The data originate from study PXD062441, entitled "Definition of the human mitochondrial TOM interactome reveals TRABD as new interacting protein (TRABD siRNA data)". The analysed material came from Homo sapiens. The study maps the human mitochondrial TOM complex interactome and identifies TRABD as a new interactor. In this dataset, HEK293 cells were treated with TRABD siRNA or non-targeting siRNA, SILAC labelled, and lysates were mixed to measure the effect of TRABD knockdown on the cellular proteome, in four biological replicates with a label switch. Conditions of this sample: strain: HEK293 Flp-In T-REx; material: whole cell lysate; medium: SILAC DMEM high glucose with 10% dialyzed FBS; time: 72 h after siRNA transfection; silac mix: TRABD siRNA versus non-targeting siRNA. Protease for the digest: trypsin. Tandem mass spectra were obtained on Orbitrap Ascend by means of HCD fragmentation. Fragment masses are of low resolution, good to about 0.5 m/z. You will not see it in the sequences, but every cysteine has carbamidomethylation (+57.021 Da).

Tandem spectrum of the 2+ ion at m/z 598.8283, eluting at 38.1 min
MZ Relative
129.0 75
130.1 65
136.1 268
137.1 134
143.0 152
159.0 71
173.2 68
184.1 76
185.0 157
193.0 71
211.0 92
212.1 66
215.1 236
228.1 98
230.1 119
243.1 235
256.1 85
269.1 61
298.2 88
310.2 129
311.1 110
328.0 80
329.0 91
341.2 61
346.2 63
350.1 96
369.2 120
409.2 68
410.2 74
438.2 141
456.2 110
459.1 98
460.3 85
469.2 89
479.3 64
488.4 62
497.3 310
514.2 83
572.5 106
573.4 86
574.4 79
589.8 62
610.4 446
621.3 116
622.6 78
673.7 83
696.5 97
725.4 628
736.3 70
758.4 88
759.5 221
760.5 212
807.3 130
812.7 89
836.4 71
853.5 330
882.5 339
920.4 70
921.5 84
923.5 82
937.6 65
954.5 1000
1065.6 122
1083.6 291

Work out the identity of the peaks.
y1 185.0
a2 215.1
b2 243.1
y2 298.2
y3 369.2
y4-18 479.3
y4 497.3
prec-18^2 589.8
y5 610.4
y6 725.4
y7-17 836.4
y7 853.5
b8-17 882.5
y8-17 937.6
y8 954.5
y9-18 1065.6
y9 1083.6

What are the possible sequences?
IETQDIQALR(+10.01)
Reliability: firm, 99%
Other possibilities: none in contention

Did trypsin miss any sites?
The peptide contains none.

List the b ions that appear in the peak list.
b2.

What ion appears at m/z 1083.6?
The annotation at m/z 1083.6 is y9, which stands for the last 9 residues (ETQDIQALR), charge 1+.